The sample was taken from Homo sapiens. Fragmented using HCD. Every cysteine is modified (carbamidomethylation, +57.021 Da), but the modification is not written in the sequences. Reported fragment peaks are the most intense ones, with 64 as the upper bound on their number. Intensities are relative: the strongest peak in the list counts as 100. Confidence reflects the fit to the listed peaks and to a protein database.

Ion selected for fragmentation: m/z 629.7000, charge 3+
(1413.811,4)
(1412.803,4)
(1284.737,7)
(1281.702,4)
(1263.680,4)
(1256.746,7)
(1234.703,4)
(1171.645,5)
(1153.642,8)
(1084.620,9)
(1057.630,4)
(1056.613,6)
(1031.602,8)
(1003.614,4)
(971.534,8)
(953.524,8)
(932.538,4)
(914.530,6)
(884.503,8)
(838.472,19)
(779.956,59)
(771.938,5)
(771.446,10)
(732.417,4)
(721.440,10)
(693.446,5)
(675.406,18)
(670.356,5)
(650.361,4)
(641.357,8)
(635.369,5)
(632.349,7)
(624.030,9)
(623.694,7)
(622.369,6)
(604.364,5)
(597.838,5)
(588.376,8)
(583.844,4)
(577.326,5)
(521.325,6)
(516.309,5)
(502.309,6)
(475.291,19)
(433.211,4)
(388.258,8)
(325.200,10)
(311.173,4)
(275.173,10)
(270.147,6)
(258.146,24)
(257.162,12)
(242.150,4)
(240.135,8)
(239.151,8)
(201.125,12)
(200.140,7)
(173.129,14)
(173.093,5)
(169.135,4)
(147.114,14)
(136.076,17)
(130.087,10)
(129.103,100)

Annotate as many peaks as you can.
y1 (147.114); y2 (275.173); y3 (388.258); y4 (475.291); y5 (588.376); y6 (675.406); y7 (838.472); y11 (1234.703); y14^2+ (779.956); b12^2+ (650.361); b13 (1412.803); y1-18 (129.103); y1-17 (130.087); y2-18 (257.162); y2-17 (258.146); y14-17^2+ (771.446); b3-18 (311.173); b5-18^2+ (240.135); b6-18 (635.369); b7-18 (732.417); b9-18 (932.538); b10-18 (1031.602); b10-18^2+ (516.309); b11-18^2+ (597.838); b12-18 (1281.702); b12-18^2+ (641.357); a2 (173.093); prec-18^3+ (623.694); int(VT-28) (173.129); int(AK) (200.140); int(VT) (201.125); int(LQ) (242.150); int(PAR) (325.200); int(PARPV) (521.325); int(PARPVT) (622.369); Y immonium (136.076); prec-18^3+ iso1 (624.030); b13 iso1 (1413.811)

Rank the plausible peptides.
EAKPARPVTVYSISLQK
How sure: firm, 99%

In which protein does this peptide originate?
Pseudouridylate synthase TRUB1 (TRUB1, Q8WWH5), residues 221 to 237.

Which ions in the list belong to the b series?
b12 and b13.

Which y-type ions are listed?
y1, y2, y3, y4, y5, y6, y7, y11 and y14.